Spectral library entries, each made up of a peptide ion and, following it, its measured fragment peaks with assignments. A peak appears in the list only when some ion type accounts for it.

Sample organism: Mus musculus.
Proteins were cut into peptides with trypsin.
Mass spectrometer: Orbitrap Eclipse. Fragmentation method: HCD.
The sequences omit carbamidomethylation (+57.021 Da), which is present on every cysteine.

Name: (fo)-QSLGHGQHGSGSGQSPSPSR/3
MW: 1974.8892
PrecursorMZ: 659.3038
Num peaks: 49
110.071 24 H immonium
157.060 11 b1+
195.087 9 internal GH
226.082 16 b2-H2O+
244.093 37 b2+
272.148 20 y5++
339.166 11 b3-H2O+
359.204 16 y3+
414.198 10 b4+
437.203 21 b8++
446.236 10 y4+
465.713 25 b9++
509.229 14 b10++
509.729 14 b10++ 13C
523.260 9 a5+
529.229 8 b11-NH3++
537.741 11 b11++
543.289 100 y5+
551.256 10 b5+
572.251 17 b12-H2O++
572.745 9 b12-NH3++
581.259 12 b12++
600.760 8 b13-H2O++
608.278 10 b6+
609.767 11 b13++
620.788 24 y13++
630.322 65 y6+
653.300 60 p-H2O+++
653.634 96 p-NH3+++
673.796 26 b14++
708.310 20 b15-H2O++
713.327 23 y15++
713.828 23 y15++ 13C
717.313 20 b15++
736.338 30 b7+
758.378 11 y7+
781.856 22 y16++
782.360 24 y16++ 13C
801.367 10 y17-H2O++
801.859 10 y17-NH3++
810.368 71 y17++
815.400 31 y8+
866.911 18 y18++
867.410 22 y18++ 13C
873.395 9 b8+
902.432 18 y9+
959.454 29 y10+
1046.487 26 y11+
1103.506 42 y12+
Estimated confidence: fairly confident, 90%